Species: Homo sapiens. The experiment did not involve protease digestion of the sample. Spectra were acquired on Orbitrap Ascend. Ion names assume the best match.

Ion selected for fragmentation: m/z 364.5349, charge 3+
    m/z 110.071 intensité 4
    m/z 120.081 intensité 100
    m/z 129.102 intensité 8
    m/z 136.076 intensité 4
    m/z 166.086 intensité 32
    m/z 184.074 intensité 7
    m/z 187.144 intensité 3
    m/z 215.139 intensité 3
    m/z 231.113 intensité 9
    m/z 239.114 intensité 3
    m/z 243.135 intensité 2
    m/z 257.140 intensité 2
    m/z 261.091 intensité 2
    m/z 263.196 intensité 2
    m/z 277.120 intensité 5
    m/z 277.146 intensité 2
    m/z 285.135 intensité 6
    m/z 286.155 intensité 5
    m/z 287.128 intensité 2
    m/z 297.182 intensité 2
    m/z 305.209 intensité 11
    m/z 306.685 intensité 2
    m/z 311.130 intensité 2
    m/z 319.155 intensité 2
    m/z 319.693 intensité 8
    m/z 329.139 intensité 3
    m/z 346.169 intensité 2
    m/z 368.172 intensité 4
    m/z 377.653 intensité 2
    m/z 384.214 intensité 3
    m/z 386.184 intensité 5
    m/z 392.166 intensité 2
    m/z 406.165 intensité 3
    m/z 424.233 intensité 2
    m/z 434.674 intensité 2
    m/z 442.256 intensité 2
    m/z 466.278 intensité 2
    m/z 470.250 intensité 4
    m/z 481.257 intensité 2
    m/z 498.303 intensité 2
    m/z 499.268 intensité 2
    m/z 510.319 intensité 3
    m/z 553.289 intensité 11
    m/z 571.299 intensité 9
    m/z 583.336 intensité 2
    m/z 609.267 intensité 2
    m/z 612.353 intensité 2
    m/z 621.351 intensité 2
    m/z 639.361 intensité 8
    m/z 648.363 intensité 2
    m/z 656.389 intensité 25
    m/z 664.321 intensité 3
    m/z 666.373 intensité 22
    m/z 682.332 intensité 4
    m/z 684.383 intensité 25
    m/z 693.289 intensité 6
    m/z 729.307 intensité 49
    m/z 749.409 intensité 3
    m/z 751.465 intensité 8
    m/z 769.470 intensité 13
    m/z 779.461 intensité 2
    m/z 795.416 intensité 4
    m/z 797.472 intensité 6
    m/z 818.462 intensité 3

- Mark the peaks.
  110.071 [immonium H] | 120.081 [immonium F] | 166.086 [y1] | 187.144 [int(TI-CO)] | 215.139 [int(TI)] | 239.114 [int(HT)] | 243.135 [int(IE)] | 257.140 [int(FH-CO)] | 277.120 [y2-H2O] | 277.146 [b5-H2O 2+] | 285.135 [int(FH)] | 286.155 [b5 2+] | 368.172 [int(FHT-H2O)] | 386.184 [int(FHT)] | 442.256 [a4] | 470.250 [b4] | 499.268 [int(FHTI)] | 553.289 [b5-H2O] | 571.299 [b5] | 656.389 [a6] | 666.373 [b6-H2O] | 684.383 [b6] | 769.470 [a7] | 779.461 [b7-H2O] | 797.472 [b7]

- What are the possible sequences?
  1. GKFHTIIEF [99%]

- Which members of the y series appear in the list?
  y1.

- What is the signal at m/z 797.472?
  The peak at m/z 797.472 is assigned to b7, which represents the first 7 residues (GKFHTII), charge 1+.

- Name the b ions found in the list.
  b4, b5, b6 and b7.

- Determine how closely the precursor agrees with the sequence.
  That is an error of +1.6 ppm, since the calculated m/z is 364.5343.